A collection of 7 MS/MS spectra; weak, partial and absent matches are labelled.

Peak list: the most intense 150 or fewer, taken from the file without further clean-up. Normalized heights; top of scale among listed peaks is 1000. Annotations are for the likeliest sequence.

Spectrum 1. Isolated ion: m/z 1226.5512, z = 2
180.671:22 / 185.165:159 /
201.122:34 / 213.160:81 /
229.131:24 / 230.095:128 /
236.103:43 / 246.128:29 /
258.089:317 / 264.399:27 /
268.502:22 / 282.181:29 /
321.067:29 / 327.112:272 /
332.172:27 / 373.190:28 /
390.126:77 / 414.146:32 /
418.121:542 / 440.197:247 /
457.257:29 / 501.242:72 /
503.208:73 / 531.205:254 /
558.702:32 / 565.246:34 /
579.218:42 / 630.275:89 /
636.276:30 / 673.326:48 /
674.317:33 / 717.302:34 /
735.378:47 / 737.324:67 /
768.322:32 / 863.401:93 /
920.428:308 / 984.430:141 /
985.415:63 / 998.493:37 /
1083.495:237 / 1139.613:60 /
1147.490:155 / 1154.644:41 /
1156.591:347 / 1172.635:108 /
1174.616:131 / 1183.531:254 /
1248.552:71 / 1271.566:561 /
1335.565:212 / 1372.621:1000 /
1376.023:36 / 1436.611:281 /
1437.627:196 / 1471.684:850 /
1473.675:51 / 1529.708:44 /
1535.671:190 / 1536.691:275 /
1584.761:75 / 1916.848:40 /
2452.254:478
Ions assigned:
mz,ion
185.165,a(2)+
213.160,b(2)+
282.181,b(3)-H2O+
501.242,y(4)-CH4SO+
565.246,y(4)+
636.276,y(5)+
673.326,y(6)-CH4SO+
737.324,y(6)+
863.401,y(7)-CH4SO+
920.428,y(8)-CH4SO+
984.430,y(8)+
998.493,b(9)-H2O+
1147.490,y(9)+
1248.552,y(10)+
1271.566,y(11)-CH4SO+
1335.565,y(11)+
1372.621,y(12)-CH4SO+
1436.611,y(12)+
1471.684,y(13)-CH4SO+
1535.671,y(13)+
1584.761,y(14)-CH4SO+
Match: LVSSPC[Carbamidomethyl]C[Carbamidomethyl]IVTSTYGW[Trp->Kynurenin]TANM[Oxidation]ER
Chance of being right: 0.85
Modified residues: carbamidomethylation on C6, carbamidomethylation on C7, oxidation to kynurenine on W15 and oxidation on M19; Theoretical neutral mass: 2451.0869 Da; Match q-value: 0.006; Species: Homo sapiens

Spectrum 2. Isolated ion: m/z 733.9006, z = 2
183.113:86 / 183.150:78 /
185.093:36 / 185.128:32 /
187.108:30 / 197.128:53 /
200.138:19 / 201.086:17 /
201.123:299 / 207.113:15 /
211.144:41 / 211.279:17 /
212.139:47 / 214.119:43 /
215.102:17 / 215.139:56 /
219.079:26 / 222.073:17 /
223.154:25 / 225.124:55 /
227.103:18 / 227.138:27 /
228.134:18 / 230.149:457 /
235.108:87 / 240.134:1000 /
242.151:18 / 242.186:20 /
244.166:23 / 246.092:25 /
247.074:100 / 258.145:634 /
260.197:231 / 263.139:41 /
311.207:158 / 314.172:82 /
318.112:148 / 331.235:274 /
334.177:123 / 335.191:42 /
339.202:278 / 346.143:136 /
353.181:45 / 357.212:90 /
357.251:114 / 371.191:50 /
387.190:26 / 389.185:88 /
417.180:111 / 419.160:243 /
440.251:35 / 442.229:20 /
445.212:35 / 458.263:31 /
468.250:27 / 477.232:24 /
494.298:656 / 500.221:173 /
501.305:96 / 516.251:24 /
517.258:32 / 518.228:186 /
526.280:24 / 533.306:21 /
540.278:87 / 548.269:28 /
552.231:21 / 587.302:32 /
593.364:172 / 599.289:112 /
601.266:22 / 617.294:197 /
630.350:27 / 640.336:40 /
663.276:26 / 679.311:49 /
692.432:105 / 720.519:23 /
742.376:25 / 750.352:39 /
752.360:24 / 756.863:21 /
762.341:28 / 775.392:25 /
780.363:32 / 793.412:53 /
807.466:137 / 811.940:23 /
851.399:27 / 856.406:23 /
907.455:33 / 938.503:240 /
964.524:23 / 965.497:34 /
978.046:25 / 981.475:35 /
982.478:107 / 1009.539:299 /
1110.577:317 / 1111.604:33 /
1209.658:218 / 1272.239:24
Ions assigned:
mz,ion
183.113,internal TV-H2O
185.128,internal AL
187.108,internal DV-CO
201.123,internal TV
207.113,internal YA-CO
215.102,internal DV
219.079,internal MD-CO
230.149,a(2)+
235.108,internal YA
240.134,b(2)-H2O+
242.186,y(2)-H2O+
247.074,internal MD
258.145,b(2)+
260.197,y(2)+
263.139,internal VY
314.172,internal DVV
318.112,internal AMD
331.235,y(3)+
334.177,internal VYA
339.202,b(3)-H2O+
346.143,internal MDV
357.212,b(3)+
417.180,internal AMDV
419.160,internal TAMD
440.251,b(4)-H2O+
445.212,internal MDVV
458.263,b(4)+
477.232,internal DVVY
494.298,y(4)+
593.364,y(5)+
692.432,y(6)+
807.466,y(7)+
938.503,y(8)+
1009.539,y(9)+
1110.577,y(10)+
1209.658,y(11)+
Match: K[Formyl]TVTAMDVVYALK
Chance of being right: 0.90
Modified residues: formylation on K1; Theoretical neutral mass: 1465.7851 Da; Species: Homo sapiens

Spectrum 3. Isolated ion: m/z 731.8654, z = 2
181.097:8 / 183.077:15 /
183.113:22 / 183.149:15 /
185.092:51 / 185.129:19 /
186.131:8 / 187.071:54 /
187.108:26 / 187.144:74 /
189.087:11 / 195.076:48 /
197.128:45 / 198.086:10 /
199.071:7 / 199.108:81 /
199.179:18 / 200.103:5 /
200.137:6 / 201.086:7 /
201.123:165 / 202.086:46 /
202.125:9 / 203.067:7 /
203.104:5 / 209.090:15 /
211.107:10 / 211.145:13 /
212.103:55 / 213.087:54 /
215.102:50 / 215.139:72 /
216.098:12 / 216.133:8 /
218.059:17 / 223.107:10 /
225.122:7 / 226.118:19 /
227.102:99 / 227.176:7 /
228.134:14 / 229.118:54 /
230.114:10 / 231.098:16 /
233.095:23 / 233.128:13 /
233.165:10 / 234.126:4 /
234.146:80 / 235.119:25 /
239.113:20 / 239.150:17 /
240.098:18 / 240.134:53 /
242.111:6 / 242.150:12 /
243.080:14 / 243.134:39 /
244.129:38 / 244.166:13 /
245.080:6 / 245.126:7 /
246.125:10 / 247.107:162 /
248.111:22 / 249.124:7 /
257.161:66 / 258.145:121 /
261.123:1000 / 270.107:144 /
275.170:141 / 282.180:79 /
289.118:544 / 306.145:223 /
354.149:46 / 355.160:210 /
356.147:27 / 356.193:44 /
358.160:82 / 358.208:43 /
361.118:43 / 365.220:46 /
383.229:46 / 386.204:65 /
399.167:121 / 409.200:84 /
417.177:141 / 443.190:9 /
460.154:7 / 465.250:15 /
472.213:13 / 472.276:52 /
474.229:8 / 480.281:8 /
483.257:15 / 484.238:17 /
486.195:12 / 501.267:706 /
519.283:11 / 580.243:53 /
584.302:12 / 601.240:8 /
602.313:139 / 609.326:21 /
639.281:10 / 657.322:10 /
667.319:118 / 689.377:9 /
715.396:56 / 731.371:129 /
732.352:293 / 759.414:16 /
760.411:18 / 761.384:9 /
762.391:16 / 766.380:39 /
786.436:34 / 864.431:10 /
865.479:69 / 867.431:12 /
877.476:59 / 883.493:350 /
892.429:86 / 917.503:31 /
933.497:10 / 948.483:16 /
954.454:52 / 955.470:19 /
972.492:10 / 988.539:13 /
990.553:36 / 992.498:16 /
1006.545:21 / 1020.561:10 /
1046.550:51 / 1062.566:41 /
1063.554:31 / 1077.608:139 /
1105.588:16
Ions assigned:
mz,ion
181.097,internal TP-H2O
185.129,internal AL
187.144,internal LT-CO
197.128,internal LT-H2O
199.108,internal TP
209.090,internal PE-H2O
215.139,internal LT
227.102,internal PE
257.161,y(2)-H2O+
258.145,y(2)-NH3+
261.123,a(2)+
275.170,y(2)+
282.180,internal PAL
289.118,b(2)+
355.160,internal PEQ
358.208,y(6)++
383.229,internal PALT
386.204,y(3)-H2O+
399.167,b(3)-H2O+
417.177,b(3)+
480.281,internal PALTP
483.257,y(4)-H2O+
484.238,y(4)-NH3+
501.267,y(4)+
580.243,b(4)+
584.302,y(5)-H2O+
602.313,y(5)+
609.326,internal PALTPE
715.396,y(6)+
786.436,y(7)+
865.479,y(8)-H2O+
883.493,y(8)+
1046.550,y(9)+
Match: [Formyl]-PYQYPALTPEQK
Chance of being right: 0.90
Modified residues: formylation on the N-terminus; Theoretical neutral mass: 1461.7140 Da; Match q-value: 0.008; Species: Homo sapiens

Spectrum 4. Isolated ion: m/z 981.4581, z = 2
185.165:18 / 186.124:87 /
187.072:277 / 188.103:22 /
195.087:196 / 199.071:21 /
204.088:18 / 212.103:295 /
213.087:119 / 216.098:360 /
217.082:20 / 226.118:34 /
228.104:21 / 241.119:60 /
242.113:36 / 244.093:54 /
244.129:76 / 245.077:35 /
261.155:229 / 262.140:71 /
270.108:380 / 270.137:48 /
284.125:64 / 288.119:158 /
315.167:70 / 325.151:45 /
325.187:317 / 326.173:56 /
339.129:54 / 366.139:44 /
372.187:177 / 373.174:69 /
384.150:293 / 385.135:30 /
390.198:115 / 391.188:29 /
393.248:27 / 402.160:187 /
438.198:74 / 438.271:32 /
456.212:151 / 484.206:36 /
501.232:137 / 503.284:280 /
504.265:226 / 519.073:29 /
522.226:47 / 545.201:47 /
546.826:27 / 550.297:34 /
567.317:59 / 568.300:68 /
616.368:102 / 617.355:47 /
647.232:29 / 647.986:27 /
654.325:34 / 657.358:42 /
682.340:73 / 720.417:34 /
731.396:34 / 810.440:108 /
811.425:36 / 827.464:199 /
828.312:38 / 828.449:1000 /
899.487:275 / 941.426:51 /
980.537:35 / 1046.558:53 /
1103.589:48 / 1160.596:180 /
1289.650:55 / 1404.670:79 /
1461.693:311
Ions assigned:
mz,ion
187.072,b(2)+
188.103,internal TN-CO
213.087,internal PN[Deamidated]
216.098,internal TN
217.082,internal DE-CO
244.093,internal EN
244.129,y(2)-NH3+
245.077,internal DE
261.155,y(2)+
270.108,b(3)-H2O+
284.125,internal APN[Deamidated]
288.119,b(3)+
315.167,internal TNV
326.173,internal PN[Deamidated]I
372.187,y(3)-H2O+
373.174,y(3)-NH3+
384.150,b(4)-H2O+
385.135,b(4)-NH3+
390.198,y(3)+
402.160,b(4)+
484.206,b(5)-NH3+
501.232,b(5)+
503.284,y(4)+
568.300,internal PN[Deamidated]ILE
616.368,y(5)+
682.340,internal PN[Deamidated]ILEN
731.396,y(6)+
810.440,y(7)-H2O+
811.425,y(7)-NH3+
828.449,y(7)+
899.487,y(8)+
1046.558,y(9)+
1160.596,y(11)+
1289.650,y(12)+
1404.670,y(13)+
1461.693,y(14)+
Match: DATNVGDEGGFAPN[Deamidated]ILENK
Chance of being right: 0.95
Modified residues: deamidation on N14; Theoretical neutral mass: 1960.9014 Da; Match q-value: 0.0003; Species: Homo sapiens

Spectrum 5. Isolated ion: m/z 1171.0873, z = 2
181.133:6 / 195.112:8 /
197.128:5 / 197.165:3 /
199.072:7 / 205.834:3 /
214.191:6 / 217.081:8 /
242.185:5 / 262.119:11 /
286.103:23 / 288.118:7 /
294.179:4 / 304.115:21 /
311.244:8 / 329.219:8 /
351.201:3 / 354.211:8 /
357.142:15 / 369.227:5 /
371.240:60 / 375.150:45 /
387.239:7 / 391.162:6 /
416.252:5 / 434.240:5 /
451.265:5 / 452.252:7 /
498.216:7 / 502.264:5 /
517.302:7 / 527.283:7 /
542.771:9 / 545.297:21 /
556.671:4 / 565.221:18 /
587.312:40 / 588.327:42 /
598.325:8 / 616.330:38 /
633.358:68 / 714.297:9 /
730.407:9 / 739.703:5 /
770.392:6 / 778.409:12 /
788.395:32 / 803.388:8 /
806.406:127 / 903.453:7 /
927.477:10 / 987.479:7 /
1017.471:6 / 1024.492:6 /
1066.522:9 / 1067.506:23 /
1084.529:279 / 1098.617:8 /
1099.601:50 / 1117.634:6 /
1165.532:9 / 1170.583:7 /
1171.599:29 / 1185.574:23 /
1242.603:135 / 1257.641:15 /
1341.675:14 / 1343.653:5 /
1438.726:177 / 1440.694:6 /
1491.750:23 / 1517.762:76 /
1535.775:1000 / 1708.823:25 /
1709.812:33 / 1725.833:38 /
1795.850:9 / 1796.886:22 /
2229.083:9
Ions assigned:
mz,ion
195.112,internal PP
197.128,internal PV
199.072,internal SE-H2O
214.191,a(2)+
217.081,internal SE
242.185,b(2)+
262.119,internal AW[Trp->Kynurenin]
286.103,internal SSE-H2O
288.118,internal SEA
304.115,internal SSE
329.219,b(3)+
351.201,internal PPVG
354.211,y(3)-NH3+
371.240,y(3)+
375.150,internal SSEA
391.162,internal EAW[Trp->Kynurenin]
416.252,b(4)+
452.252,internal PPVGT
498.216,internal PPSSE
517.302,a(5)+
527.283,b(5)-H2O+
545.297,b(5)+
587.312,y(5)+
598.325,b(6)-H2O+
616.330,b(6)+
778.409,a(7)+
788.395,b(7)-H2O+
803.388,y(7)+
806.406,b(7)+
903.453,b(8)+
987.479,y(9)+
1066.522,y(10)-H2O+
1067.506,y(10)-NH3+
1084.529,y(10)+
1099.601,b(10)+
1185.574,y(11)+
1242.603,y(12)+
1257.641,b(12)+
1341.675,y(13)+
1438.726,y(14)+
1517.762,y(15)-H2O+
1535.775,y(15)+
1708.823,y(16)-NH3+
1709.812,y(16)-NH3+ 13C
1725.833,y(16)+
1796.886,y(17)+
Match: KISSEAW[Trp->Kynurenin]PPVGTPPSSESEPVR
Chance of being right: 0.40

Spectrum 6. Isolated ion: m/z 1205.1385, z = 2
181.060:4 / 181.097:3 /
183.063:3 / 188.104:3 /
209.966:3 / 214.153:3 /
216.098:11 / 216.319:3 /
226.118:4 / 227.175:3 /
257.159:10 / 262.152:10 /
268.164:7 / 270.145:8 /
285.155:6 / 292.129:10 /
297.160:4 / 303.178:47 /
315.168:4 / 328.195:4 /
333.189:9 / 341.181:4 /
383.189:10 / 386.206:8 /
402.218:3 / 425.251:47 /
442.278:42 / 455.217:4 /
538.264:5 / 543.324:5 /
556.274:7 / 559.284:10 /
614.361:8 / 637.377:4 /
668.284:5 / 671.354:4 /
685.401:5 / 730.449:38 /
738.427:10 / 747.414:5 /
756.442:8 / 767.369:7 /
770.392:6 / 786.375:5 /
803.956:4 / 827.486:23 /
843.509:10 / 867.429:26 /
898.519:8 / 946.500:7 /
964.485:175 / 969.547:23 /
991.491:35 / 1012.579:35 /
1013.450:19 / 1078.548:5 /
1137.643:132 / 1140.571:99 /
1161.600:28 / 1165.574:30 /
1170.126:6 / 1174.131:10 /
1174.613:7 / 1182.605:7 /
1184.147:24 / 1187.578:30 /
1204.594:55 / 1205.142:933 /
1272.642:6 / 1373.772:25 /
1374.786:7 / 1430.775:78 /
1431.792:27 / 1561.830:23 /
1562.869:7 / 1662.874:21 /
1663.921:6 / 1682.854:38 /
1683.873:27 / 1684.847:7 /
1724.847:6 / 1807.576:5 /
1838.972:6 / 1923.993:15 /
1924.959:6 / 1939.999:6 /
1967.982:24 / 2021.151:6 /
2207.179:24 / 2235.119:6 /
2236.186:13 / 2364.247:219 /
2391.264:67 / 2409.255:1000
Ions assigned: nothing assigned
Match: none found

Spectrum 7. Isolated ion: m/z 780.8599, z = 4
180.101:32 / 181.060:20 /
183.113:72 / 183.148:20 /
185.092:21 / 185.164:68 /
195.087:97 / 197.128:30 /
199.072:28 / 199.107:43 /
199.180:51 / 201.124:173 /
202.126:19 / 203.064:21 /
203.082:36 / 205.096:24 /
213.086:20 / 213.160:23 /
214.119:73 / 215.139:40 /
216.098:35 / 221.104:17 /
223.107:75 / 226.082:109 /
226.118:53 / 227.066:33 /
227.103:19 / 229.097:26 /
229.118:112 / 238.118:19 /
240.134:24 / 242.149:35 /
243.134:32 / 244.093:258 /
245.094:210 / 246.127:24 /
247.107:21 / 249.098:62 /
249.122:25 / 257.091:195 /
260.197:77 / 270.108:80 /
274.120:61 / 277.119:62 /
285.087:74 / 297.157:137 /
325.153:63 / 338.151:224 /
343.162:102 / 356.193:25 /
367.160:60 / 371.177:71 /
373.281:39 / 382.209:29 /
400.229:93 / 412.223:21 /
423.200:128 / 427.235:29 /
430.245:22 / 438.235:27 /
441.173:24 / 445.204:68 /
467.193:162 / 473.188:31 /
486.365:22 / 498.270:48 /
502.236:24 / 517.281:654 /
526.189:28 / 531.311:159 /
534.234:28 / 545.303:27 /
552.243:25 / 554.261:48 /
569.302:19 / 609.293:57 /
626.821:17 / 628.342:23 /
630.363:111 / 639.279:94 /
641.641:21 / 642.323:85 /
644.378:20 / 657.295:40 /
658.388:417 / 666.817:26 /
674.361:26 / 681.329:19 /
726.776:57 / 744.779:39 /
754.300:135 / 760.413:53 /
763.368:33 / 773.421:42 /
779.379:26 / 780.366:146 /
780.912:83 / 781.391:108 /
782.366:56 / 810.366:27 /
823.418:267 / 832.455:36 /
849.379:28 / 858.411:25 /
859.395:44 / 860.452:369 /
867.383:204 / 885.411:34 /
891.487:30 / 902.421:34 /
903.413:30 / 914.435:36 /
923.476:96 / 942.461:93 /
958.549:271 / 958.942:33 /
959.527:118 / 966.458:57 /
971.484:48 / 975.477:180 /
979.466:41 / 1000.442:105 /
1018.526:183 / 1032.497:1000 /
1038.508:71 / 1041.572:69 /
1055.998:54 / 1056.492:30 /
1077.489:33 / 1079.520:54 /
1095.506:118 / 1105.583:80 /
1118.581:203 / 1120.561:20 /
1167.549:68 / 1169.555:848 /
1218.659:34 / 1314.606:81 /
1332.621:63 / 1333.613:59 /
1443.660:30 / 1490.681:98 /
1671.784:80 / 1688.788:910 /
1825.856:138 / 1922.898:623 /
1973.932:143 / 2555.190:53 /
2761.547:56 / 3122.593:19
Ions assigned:
mz,ion
338.151,b(2)+
423.200,internal HGID
467.193,b(3)+
545.303,y(4)+
658.388,y(5)+
666.817,y(11)++
773.421,y(6)+
859.395,b(23)+++
860.452,y(7)+
885.411,y(24)+++
902.421,y(16)++
958.942,y(17)++
975.477,y(8)+
1032.497,y(9)+
1055.998,y(19)++
1056.492,y(19)++ 13C
1169.555,y(10)+
1314.606,y(11)-H2O+
1332.621,y(11)+
1490.681,y(13)+
1671.784,y(15)-NH3+
1688.788,y(15)+
1973.932,y(18)+
2555.190,y(23)+
Match: FW[Trp->Kynurenin]EVISDEHGIDPTGTYHGDSDLQLER
Chance of being right: 0.90
Modified residues: oxidation to kynurenine on W2; Theoretical neutral mass: 3119.4108 Da; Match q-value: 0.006

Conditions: Source species: Homo sapiens. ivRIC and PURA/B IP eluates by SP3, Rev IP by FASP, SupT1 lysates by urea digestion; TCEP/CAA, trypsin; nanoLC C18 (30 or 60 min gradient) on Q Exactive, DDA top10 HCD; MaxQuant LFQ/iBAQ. Enzyme: trypsin. Recorded on Q Exactive. These are deconvoluted peaks, so an ion of higher charge, the precursor included, can appear at its 1+ m/z.